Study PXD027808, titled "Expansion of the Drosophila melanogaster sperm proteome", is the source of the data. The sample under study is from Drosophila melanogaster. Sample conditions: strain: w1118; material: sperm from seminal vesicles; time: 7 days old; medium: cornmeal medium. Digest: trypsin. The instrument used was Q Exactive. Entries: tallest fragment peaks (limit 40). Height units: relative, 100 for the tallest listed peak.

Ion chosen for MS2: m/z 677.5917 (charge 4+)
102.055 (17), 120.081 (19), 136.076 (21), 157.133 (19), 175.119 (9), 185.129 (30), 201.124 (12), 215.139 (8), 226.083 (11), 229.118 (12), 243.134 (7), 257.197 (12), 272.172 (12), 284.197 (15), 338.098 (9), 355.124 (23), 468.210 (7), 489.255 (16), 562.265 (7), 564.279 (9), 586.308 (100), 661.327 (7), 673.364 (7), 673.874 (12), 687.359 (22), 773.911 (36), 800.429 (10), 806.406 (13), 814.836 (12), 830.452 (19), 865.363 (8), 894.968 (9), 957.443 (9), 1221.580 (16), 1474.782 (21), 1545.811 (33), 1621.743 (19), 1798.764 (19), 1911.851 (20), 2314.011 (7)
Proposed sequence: DKENHAQIADVVGEDLEEVEVLQK
Match probability: 0.60
Also possible: n/a
Peak identities: b15 1621.743, immonium E 102.055, b11 1221.580